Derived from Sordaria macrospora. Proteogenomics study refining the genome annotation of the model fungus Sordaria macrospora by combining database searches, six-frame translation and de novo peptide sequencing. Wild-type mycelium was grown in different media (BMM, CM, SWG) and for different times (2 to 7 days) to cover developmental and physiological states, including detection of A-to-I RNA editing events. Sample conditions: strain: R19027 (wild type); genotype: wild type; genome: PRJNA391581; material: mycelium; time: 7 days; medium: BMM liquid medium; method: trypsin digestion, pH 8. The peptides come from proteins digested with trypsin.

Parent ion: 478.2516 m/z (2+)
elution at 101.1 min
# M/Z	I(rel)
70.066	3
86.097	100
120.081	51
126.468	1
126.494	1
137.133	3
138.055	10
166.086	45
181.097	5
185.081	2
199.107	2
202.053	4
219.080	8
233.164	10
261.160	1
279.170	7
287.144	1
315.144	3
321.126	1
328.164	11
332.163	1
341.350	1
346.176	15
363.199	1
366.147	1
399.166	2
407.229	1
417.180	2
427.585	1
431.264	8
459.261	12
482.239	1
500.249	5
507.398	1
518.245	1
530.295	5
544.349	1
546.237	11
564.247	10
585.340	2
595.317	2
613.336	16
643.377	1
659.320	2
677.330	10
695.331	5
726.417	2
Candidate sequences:
1) AM(ox)PTFIIF: near certain
Mods: oxidation on M2; Theoretical neutral mass: 954.4885 Da; Precursor mass error: +0.2 ppm; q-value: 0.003; Species: Sordaria macrospora; Termini: one end was not made by the enzyme; Order not shown by the fragments: A1-M2, P3-T4
Ions assigned: P immonium at 70.07, L/I immonium at 86.10, F immonium at 120.08, y1 at 166.09, PT-H2O internal at 181.10, PT internal at 199.11, b2 at 219.08, y2-H2O at 261.16, y2 at 279.17, PTF-H2O internal at 328.16, PTF internal at 346.18, b4-H2O at 399.17, b4 at 417.18, PTFI internal at 459.26, b5-CH4SO at 500.25, b5-H2O at 546.24, b5 at 564.25, b6-CH4SO at 613.34, b6-H2O at 659.32, b6 at 677.33, b7-CH4SO at 726.42